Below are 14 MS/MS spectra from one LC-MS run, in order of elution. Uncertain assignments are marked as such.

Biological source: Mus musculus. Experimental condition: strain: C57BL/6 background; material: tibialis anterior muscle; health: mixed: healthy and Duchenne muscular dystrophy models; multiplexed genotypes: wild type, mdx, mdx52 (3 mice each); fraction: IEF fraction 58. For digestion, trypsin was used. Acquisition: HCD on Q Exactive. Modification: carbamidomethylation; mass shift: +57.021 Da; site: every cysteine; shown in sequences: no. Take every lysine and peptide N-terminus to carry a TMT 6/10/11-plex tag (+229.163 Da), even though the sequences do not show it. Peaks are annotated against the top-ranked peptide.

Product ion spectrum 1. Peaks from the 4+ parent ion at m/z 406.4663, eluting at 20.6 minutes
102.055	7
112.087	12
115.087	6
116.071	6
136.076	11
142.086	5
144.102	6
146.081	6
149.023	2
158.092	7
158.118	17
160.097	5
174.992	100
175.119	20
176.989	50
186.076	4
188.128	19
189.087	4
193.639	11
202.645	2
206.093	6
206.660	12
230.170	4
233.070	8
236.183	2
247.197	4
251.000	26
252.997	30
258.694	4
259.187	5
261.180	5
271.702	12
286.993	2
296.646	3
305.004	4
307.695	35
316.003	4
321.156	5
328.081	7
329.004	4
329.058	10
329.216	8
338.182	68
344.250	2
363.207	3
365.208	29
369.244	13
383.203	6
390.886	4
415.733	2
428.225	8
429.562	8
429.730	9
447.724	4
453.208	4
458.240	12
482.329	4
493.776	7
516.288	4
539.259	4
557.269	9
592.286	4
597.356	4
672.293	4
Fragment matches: 175.119 (y1 +R), 338.182 (y2 +Y), 453.208 (y3 +D), 383.203 (y6^2+ +GVR), 447.724 (y7^2+ +E), 193.639 (b1^2+ +R), 307.695 (b3^2+ +LD), 365.208 (b4^2+ +D), 429.730 (b5^2+ +E), 458.240 (b6^2+ +G), 390.886 (b8^3+ +VR), 158.092 (y1-NH3), 321.156 (y2-NH3), 592.286 (y4-NH3), 296.646 (y4-NH3^2+), 482.329 (b2-NH3), 597.356 (b3-NH3), 428.225 (int. GVRD), 102.055 (E immonium), 112.087 (R-NH3 immonium), 136.076 (Y immonium), 230.170 (intact tag)
Rank 1: RLDDEGVRDYR
Match confidence: almost certain
Modifications: only the fixed ones
Calculated monoisotopic mass: 1621.8375 Da
Bond coverage: 8 of 10
Source protein: UPF3 regulator of nonsense transcripts homolog B (yeast) (Upf3b, Q3ULL6)
Protein's organism: Mus musculus
Observed mass: 1621.836 Da

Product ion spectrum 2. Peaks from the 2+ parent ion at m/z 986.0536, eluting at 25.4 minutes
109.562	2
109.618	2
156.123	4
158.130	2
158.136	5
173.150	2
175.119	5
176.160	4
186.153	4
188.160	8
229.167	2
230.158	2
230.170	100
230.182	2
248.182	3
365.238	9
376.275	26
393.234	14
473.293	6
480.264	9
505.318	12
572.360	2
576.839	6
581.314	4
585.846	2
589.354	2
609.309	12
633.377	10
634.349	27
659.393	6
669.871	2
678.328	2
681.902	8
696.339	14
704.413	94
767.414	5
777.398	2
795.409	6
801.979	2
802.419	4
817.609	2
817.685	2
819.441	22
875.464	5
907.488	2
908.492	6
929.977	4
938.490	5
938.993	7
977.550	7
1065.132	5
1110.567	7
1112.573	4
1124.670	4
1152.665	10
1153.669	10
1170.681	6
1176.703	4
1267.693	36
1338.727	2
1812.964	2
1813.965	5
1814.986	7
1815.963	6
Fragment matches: 376.275 (y1 +K), 505.318 (y2 +E), 633.377 (y3 +Q), 704.413 (y4 +A), 819.441 (y5 +D), 1176.703 (y6 +K), 681.902 (y8^2+ +SV), 393.234 (b1 +Y), 480.264 (b2 +S), 609.309 (b3 +E), 696.339 (b4 +S), 795.409 (b5 +V), 1152.665 (b6 +K), 576.839 (b6^2+), 1267.693 (b7 +D), 634.349 (b7^2+), 1338.727 (b8 +A), 669.871 (b8^2+), 802.419 (y5-NH3), 678.328 (b4-H2O), 777.398 (b5-H2O), 365.238 (a1), 581.314 (a3), 767.414 (a5), 1124.670 (a6), 473.293 (int. KD), 572.360 (int. VKD), 659.393 (int. SVKD), 230.170 (intact tag), 1153.669 (b6 isotope)
Rank 1: YSESVKDAQEK
Match confidence: almost certain
Modifications: only the fixed ones
Calculated monoisotopic mass: 1970.0929 Da
Bond coverage: 10 of 10
Source protein: Tropomyosin beta chain (Tpm2, P58774)
Protein's organism: Mus musculus
Observed mass: 1970.093 Da

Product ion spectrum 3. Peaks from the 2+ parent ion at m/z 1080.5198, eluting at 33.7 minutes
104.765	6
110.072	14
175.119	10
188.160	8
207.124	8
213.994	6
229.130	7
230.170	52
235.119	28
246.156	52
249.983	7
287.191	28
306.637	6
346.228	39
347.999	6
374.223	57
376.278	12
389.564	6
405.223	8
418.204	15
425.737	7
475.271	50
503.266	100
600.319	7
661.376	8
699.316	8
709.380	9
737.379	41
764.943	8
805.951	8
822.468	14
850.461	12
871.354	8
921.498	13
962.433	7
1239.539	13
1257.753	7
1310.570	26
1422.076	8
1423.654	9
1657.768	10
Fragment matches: 246.156 (y2 +RA), 418.204 (y4 +GD), 1239.539 (y10), 1310.570 (y11 +A), 1423.654 (y12 +L), 1657.768 (y14 +PH), 287.191 (b1 +G), 374.223 (b2 +S), 503.266 (b3 +E), 600.319 (b4 +P), 737.379 (b5 +H), 850.461 (b6 +L), 921.498 (b7 +A), 229.130 (y2-NH3), 346.228 (a2), 475.271 (a3), 709.380 (a5), 822.468 (a6), 207.124 (int. PH-CO), 235.119 (int. PH), 110.072 (H immonium), 230.170 (intact tag)
Rank 1: GSEPHLAYCLQQEGDRA
Match confidence: almost certain
Modifications: only the fixed ones
Calculated monoisotopic mass: 2159.0269 Da
Bond coverage: 9 of 16
Source protein: Sphingomyelin phosphodiesterase 2 (Smpd2, O70572)
Protein's organism: Mus musculus
Observed mass: 2159.025 Da

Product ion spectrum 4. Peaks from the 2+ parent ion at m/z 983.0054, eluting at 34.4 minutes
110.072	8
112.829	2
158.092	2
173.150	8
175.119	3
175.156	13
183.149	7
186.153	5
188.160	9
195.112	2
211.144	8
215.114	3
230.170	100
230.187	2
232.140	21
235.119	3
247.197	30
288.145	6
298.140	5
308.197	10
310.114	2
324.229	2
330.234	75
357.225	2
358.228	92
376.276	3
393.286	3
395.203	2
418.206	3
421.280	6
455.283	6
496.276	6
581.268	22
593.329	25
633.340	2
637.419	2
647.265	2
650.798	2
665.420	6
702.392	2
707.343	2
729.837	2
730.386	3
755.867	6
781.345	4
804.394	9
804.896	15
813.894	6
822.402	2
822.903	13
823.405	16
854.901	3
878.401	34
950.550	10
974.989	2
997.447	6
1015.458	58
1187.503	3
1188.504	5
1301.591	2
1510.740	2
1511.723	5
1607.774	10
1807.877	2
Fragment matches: 175.119 (y1 +R), 232.140 (y2 +G), 418.206 (y4 +GE), 581.268 (y5 +Y), 781.345 (y7 +AE), 878.401 (y8 +P), 1015.458 (y9 +H), 1187.503 (y11 +GD), 650.798 (y12^2+ +L), 707.343 (y13^2+ +L), 1510.740 (y14 +P), 755.867 (y14^2+), 1607.774 (y15 +P), 804.394 (y15^2+), 358.228 (b1 +Q), 455.283 (b2 +P), 665.420 (b4 +PL), 950.550 (b7 +LGD), 158.092 (y1-NH3), 215.114 (y2-NH3), 997.447 (y9-H2O), 330.234 (a1), 637.419 (a4), 183.149 (int. PL-CO), 195.112 (int. PP), 211.144 (int. PL), 235.119 (int. HP), 298.140 (int. PAE), 308.197 (int. PPL), 310.114 (int. GDH), 324.229 (int. PLL), 421.280 (int. PPLL), 496.276 (int. PLLGD), 593.329 (int. PPLLGD), 633.340 (int. PLLGDH), 647.265 (int. PAEYGE), 110.072 (H immonium), 230.170 (intact tag), 804.896 (y15^2+ isotope)
Rank 1: QPPLLGDHPAEYGEGR
Match confidence: almost certain
Modifications: only the fixed ones
Calculated monoisotopic mass: 1963.9955 Da
Bond coverage: 12 of 15
Source protein: Heterogeneous nuclear ribonucleoprotein L (Hnrnpl, G5E924)
Protein's organism: Mus musculus
Observed mass: 1963.996 Da

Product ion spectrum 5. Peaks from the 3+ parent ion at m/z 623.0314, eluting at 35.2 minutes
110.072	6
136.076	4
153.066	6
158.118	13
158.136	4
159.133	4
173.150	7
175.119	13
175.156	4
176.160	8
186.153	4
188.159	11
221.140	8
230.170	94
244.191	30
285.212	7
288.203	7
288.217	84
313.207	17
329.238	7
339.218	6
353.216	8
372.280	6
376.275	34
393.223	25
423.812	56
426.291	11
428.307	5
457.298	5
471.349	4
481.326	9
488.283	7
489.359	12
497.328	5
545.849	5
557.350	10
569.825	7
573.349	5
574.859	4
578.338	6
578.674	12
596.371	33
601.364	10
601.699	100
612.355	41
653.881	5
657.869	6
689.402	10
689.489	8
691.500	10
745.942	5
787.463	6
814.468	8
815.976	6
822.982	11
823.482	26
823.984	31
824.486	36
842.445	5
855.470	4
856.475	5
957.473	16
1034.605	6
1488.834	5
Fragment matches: 376.275 (y1 +K), 489.359 (y2 +L), 423.812 (y3^2+ +K), 481.326 (y4^2+ +D), 545.849 (y5^2+ +E), 596.371 (y6^2+ +T), 653.881 (y7^2+ +D), 689.402 (y8^2+ +A), 745.942 (y9^2+ +L), 471.349 (y2-H2O), 426.291 (b2-CH4SO), 497.328 (b3-CH4SO), 612.355 (b4-CH4SO), 842.445 (b6-CH4SO), 957.473 (b7-CH4SO), 601.699 (precursor-CH4SO^3+), 230.170 (intact tag)
Rank 1: M[Oxidation]LADTEDKLK
Match confidence: almost certain
Modifications: oxidation on M1
Calculated monoisotopic mass: 1866.0741 Da
Bond coverage: 9 of 9
Source protein: CAP-Gly domain-containing linker protein 1 (Clip1, Q922J3)
Protein's organism: Mus musculus
Observed mass: 1866.072 Da

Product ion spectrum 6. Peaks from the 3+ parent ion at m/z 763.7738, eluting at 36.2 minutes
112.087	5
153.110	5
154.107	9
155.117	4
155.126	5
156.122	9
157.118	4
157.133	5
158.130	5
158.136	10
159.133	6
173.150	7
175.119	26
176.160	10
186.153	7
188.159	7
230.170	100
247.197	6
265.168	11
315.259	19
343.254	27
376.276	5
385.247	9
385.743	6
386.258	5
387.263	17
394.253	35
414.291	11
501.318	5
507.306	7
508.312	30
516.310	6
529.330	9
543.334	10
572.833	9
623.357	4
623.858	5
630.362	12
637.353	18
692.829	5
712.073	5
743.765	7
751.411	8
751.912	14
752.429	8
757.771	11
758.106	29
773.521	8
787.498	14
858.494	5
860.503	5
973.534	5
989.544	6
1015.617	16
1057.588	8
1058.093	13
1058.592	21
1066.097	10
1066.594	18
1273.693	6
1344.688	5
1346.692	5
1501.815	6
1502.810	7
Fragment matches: 175.119 (y1 +R), 1502.810 (y12), 751.912 (y12^2+), 787.498 (b3 +KAE), 394.253 (b3^2+), 1015.617 (b5 +LD), 508.312 (b5^2+), 572.833 (b6^2+ +E), 1273.693 (b7 +E), 637.353 (b7^2+), 1058.093 (b14^2+), 385.247 (b3-H2O^2+), 385.743 (b3-NH3^2+), 1501.815 (b9-H2O), 751.411 (b9-H2O^2+), 757.771 (precursor-H2O^3+), 112.087 (R-NH3 immonium), 230.170 (intact tag), 758.106 (precursor-H2O^3+ isotope), 1058.592 (b14^2+ isotope)
Rank 1: KAELDEEM[Oxidation]VVLLNRR
Match confidence: highly likely
Modifications: oxidation on M8
Calculated monoisotopic mass: 2288.2928 Da
Bond coverage: 5 of 14
Source protein: Clathrin heavy chain linker domain-containing protein 1 (Clhc1, Q5M6W3)
Protein's organism: Mus musculus
Observed mass: 2288.300 Da

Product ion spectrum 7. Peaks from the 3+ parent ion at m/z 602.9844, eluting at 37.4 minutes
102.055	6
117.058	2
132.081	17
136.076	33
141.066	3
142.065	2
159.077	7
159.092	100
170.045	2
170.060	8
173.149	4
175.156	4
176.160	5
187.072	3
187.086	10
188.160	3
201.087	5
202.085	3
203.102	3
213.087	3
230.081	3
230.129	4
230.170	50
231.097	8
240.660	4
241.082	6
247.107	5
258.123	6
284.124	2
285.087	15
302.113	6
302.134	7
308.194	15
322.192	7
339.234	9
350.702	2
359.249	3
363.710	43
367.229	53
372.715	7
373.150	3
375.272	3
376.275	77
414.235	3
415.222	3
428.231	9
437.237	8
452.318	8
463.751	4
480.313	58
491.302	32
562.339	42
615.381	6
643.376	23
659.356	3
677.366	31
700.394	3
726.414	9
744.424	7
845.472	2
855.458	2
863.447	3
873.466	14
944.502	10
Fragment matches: 376.275 (y1 +K), 491.302 (y2 +D), 562.339 (y3 +A), 677.366 (y4 +D), 863.447 (y5 +W), 367.229 (b1 +H), 480.313 (b2 +L), 240.660 (b2^2+), 643.376 (b3 +Y), 322.192 (b3^2+), 744.424 (b4 +T), 372.715 (b4^2+), 873.466 (b5 +E), 437.237 (b5^2+), 944.502 (b6 +A), 359.249 (y1-NH3), 659.356 (y4-H2O), 726.414 (b4-H2O), 363.710 (b4-H2O^2+), 855.458 (b5-H2O), 428.231 (b5-H2O^2+), 463.751 (b6-H2O^2+), 339.234 (a1), 452.318 (a2), 615.381 (a3), 845.472 (a5), 159.077 (int. DA-CO), 187.072 (int. DA), 201.087 (int. EA), 203.102 (int. TE-CO), 213.087 (int. TE-H2O), 230.129 (int. AW-CO), 231.097 (int. TE), 258.123 (int. AW), 284.124 (int. TEA-H2O), 302.113 (int. WD), 302.134 (int. TEA), 373.150 (int. AWD), 102.055 (E immonium), 136.076 (Y immonium), 159.092 (W immonium), 230.170 (intact tag)
Rank 1: HLYTEAWDADK
Match confidence: almost certain
Modifications: only the fixed ones
Calculated monoisotopic mass: 1805.9354 Da
Bond coverage: 10 of 10
Source protein: Nebulin (Neb, A0A571BF58)
Protein's organism: Mus musculus
Observed mass: 1805.931 Da

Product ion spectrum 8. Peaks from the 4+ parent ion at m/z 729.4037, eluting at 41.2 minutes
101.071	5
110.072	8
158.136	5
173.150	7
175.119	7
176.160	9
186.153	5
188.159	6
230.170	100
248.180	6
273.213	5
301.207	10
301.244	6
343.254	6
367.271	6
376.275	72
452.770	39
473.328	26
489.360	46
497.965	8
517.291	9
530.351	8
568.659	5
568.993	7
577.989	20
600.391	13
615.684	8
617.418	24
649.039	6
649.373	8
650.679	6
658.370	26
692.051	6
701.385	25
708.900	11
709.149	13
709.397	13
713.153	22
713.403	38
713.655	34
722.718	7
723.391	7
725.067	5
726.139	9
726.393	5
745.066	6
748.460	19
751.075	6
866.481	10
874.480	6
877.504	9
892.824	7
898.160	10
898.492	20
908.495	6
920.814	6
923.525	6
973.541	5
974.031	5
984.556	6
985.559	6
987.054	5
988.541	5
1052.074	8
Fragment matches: 376.275 (y1 +K), 489.360 (y2 +L), 617.418 (y3 +Q), 748.460 (y4 +M), 877.504 (y5 +E), 301.207 (b1 +A), 452.770 (b4^2+ +MKD), 517.291 (b5^2+ +E), 722.718 (b12^3+), 600.391 (y3-NH3), 988.541 (y6-NH3), 273.213 (a1), 713.153 (precursor-CH4SO^4+), 101.071 (Q immonium), 230.170 (intact tag), 713.403 (precursor-CH4SO^4+ isotope), 713.655 (precursor-CH4SO^4+ 2nd isotope)
Rank 1: AMKDEEKM[Oxidation]ELQEMQLK isolated at M+1
Match confidence: highly likely
Modifications: oxidation on M8
Calculated monoisotopic mass: 2912.5833 Da
Bond coverage: 8 of 15
Observed mass: 2913.586 Da (M+1 peak)

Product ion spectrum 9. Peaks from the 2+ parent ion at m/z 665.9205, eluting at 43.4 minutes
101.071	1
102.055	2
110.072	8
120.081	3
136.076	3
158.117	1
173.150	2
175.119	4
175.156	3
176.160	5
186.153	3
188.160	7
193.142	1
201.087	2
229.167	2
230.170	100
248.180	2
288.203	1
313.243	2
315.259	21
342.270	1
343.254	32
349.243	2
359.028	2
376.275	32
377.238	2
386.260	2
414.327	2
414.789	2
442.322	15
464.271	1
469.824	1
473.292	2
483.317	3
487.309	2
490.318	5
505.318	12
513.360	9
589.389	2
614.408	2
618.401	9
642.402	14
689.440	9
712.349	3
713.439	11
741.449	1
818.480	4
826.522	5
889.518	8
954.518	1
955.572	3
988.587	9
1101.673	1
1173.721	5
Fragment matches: 376.275 (y1 +K), 505.318 (y2 +E), 618.401 (y3 +I), 689.440 (y4 +A), 818.480 (y5 +E), 889.518 (y6 +A), 988.587 (y7 +V), 343.254 (b1 +I), 442.322 (b2 +V), 513.360 (b3 +A), 642.402 (b4 +E), 713.439 (b5 +A), 826.522 (b6 +I), 955.572 (b7 +E), 487.309 (y2-H2O), 315.259 (a1), 414.327 (a2), 614.408 (a4), 201.087 (int. AE), 102.055 (E immonium), 230.170 (intact tag)
Rank 1: IVAEAIEK
Match confidence: almost certain
Modifications: only the fixed ones
Calculated monoisotopic mass: 1329.8273 Da
Bond coverage: 7 of 7
Source protein: A kinase anchor protein 11 (Akap11, E9Q777)
Protein's organism: Mus musculus
Observed mass: 1329.826 Da

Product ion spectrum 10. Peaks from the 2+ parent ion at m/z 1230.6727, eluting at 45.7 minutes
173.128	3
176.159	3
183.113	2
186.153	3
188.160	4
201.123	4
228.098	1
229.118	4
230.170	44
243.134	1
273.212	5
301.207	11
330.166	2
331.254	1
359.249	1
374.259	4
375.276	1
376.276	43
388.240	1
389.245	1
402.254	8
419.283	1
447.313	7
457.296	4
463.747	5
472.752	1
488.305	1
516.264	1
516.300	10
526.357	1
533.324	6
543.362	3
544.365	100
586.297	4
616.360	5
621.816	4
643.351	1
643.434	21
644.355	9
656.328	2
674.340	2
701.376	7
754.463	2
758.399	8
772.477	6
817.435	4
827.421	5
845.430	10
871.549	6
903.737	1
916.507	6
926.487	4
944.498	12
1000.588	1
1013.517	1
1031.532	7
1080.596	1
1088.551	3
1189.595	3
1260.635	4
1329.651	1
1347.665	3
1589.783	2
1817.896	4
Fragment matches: 376.276 (y1 +K), 447.313 (y2 +A), 544.365 (y3 +P), 643.434 (y4 +V), 772.477 (y5 +E), 871.549 (y6 +V), 1000.588 (y7 +E), 301.207 (b1 +A), 402.254 (b2 +T), 516.300 (b3 +N), 644.355 (b4 +Q), 701.376 (b5 +G), 758.399 (b6 +G), 845.430 (b7 +S), 944.498 (b8 +V), 1031.532 (b9 +S), 1088.551 (b10 +G), 1189.595 (b11 +T), 1260.635 (b12 +A), 1347.665 (b13 +S), 1589.783 (b15 +LE), 1817.896 (b17 +VE), 359.249 (y1-NH3), 526.357 (y3-H2O), 754.463 (y5-H2O), 827.421 (b7-H2O), 926.487 (b8-H2O), 1013.517 (b9-H2O), 1329.651 (b13-H2O), 273.212 (a1), 374.259 (a2), 488.305 (a3), 616.360 (a4), 817.435 (a7), 916.507 (a8), 173.128 (int. SL-CO), 183.113 (int. SL-H2O), 201.123 (int. SL), 229.118 (int. EV), 243.134 (int. LE), 330.166 (int. SLE), 230.170 (intact tag)
Rank 1: ATNQGGSVSGTASLEVEVPAK
Match confidence: almost certain
Modifications: only the fixed ones
Calculated monoisotopic mass: 2459.3273 Da
Bond coverage: 20 of 20
Source protein: Titin (Ttn, A2ASS6)
Protein's organism: Mus musculus
Observed mass: 2459.331 Da

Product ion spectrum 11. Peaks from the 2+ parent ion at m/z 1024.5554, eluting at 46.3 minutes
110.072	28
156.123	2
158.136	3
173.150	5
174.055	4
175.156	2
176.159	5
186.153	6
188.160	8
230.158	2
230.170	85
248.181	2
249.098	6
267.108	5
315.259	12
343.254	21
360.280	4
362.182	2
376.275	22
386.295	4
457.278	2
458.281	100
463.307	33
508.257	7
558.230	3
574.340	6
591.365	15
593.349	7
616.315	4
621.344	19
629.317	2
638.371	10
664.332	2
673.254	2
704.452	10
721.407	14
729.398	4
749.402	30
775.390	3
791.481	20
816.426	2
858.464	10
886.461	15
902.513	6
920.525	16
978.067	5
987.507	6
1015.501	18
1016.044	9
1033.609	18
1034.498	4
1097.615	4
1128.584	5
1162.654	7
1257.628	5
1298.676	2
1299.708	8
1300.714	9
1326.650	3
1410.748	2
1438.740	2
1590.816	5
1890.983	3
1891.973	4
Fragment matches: 376.275 (y1 +K), 463.307 (y2 +S), 591.365 (y3 +Q), 704.452 (y4 +L), 791.481 (y5 +S), 920.525 (y6 +E), 1033.609 (y7 +I), 1162.654 (y8 +E), 1299.708 (y9 +H), 343.254 (b1 +L), 458.281 (b2 +D), 621.344 (b3 +Y), 749.402 (b4 +Q), 886.461 (b5 +H), 1015.501 (b6 +E), 508.257 (b6^2+), 1128.584 (b7 +I), 1257.628 (b8 +E), 629.317 (b8^2+), 574.340 (y3-NH3), 902.513 (y6-H2O), 1410.748 (y10-NH3), 1326.650 (b9-H2O), 315.259 (a1), 593.349 (a3), 721.407 (a4), 858.464 (a5), 987.507 (a6), 1016.044 (precursor-NH3^2+), 249.098 (int. HE-H2O), 267.108 (int. HE), 558.230 (int. YQHE), 110.072 (H immonium), 230.170 (intact tag), 1300.714 (y9 isotope)
Rank 1: LDYQHEIESLQSK
Match confidence: almost certain
Modifications: only the fixed ones
Calculated monoisotopic mass: 2047.0992 Da
Bond coverage: 12 of 12
Source protein: CAP-Gly domain-containing linker protein 1 (Clip1, Q922J3)
Protein's organism: Mus musculus
Observed mass: 2047.096 Da

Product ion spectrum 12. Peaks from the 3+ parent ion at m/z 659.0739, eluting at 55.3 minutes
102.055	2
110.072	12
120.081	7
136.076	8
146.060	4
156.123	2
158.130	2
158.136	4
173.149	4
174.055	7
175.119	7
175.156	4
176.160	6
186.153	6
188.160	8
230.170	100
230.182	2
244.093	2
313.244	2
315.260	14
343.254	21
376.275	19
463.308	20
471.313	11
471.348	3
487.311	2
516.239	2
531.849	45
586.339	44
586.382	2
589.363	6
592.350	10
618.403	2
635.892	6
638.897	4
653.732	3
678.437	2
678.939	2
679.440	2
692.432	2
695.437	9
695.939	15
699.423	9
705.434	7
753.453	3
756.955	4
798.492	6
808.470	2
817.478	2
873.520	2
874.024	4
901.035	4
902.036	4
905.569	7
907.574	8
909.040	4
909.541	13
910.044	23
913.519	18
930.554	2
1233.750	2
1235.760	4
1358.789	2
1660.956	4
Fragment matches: 376.275 (y1 +K), 463.308 (y2 +S), 343.254 (b1 +L), 471.313 (b2 +Q), 586.339 (b3 +D), 699.423 (b4 +L), 798.492 (b5 +V), 913.519 (b6 +D), 635.892 (b7^2+ +K), 692.432 (b8^2+ +L), 315.260 (a1), 230.170 (intact tag)
Rank 1: LQDLVDKLQSK isolated at M+1
Match confidence: more likely than not
Other candidates: LQEELAKLSEK, less likely
Different peptides fit this precursor.
Observed mass: 1974.200 Da (M+1 peak)

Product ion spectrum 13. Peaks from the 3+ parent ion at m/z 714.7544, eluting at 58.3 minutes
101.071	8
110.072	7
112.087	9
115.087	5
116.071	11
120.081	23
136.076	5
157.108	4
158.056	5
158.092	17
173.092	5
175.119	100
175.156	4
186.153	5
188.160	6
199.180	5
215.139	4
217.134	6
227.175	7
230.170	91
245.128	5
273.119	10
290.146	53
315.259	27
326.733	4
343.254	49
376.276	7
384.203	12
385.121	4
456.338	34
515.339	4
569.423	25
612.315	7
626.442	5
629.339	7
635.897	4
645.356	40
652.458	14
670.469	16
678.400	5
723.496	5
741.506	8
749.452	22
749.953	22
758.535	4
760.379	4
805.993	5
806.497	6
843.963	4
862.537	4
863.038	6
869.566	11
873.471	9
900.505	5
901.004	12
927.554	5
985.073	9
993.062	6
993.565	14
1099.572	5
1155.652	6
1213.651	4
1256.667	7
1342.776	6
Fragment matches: 175.119 (y1 +R), 290.146 (y2 +D), 645.356 (y5 +LLE), 760.379 (y6 +D), 873.471 (y7 +L), 843.963 (y14^2+), 900.505 (y15^2+ +I), 343.254 (b1 +I), 456.338 (b2 +I), 569.423 (b3 +L), 670.469 (b4 +T), 741.506 (b5 +A), 869.566 (b6 +Q), 749.452 (b11^2+), 805.993 (b12^2+ +L), 862.537 (b13^2+ +L), 157.108 (y1-H2O), 158.092 (y1-NH3), 273.119 (y2-NH3), 1256.667 (y10-NH3), 652.458 (b4-H2O), 723.496 (b5-H2O), 315.259 (a1), 173.092 (int. TA), 199.180 (int. IL-CO), 215.139 (int. LT), 217.134 (int. PF-CO), 227.175 (int. IL), 245.128 (int. PF), 629.339 (int. PFRLD), 101.071 (Q immonium), 112.087 (R-NH3 immonium), 120.081 (F immonium), 230.170 (intact tag), 749.953 (b11^2+ isotope), 806.497 (b12^2+ isotope), 863.038 (b13^2+ isotope)
Rank 1: IILTAQPFRLDLLEDR
Match confidence: almost certain
Modifications: only the fixed ones
Calculated monoisotopic mass: 2141.2411 Da
Bond coverage: 13 of 15
Source protein: Neutral alpha-glucosidase AB (Ganab, Q8BHN3)
Protein's organism: Mus musculus
Observed mass: 2141.241 Da

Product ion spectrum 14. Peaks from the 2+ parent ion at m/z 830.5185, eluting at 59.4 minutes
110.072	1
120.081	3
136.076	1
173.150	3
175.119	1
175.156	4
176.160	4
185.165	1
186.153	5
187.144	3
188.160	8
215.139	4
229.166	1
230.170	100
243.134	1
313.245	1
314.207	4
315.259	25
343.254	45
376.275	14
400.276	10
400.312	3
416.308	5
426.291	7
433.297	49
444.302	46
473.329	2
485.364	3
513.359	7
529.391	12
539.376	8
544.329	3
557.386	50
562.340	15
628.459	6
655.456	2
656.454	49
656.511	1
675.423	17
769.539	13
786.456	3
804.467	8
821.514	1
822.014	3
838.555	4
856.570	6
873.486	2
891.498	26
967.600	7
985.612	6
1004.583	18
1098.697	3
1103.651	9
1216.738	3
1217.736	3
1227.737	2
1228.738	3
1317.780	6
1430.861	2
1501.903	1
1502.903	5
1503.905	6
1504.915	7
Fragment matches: 376.275 (y1 +K), 433.297 (y2 +G), 562.340 (y3 +E), 675.423 (y4 +L), 804.467 (y5 +E), 891.498 (y6 +S), 1004.583 (y7 +I), 1103.651 (y8 +V), 1216.738 (y9 +L), 1317.780 (y10 +T), 343.254 (b1 +L), 444.302 (b2 +T), 557.386 (b3 +L), 656.454 (b4 +V), 769.539 (b5 +I), 856.570 (b6 +S), 985.612 (b7 +E), 1098.697 (b8 +L), 1227.737 (b9 +E), 544.329 (y3-H2O), 786.456 (y5-H2O), 873.486 (y6-H2O), 426.291 (b2-H2O), 539.376 (b3-H2O), 838.555 (b6-H2O), 967.600 (b7-H2O), 315.259 (a1), 416.308 (a2), 529.391 (a3), 628.459 (a4), 821.514 (precursor-H2O^2+), 187.144 (int. TL-CO), 215.139 (int. TL), 243.134 (int. EL), 314.207 (int. TLV), 230.170 (intact tag), 1217.736 (y9 isotope), 1228.738 (b9 isotope)
Rank 1: LTLVISELEGK
Match confidence: almost certain
Modifications: only the fixed ones
Calculated monoisotopic mass: 1659.0224 Da
Bond coverage: 10 of 10
Source protein: Tripartite motif-containing protein 26 (Trim26, Q99PN3)
Protein's organism: Mus musculus
Observed mass: 1659.022 Da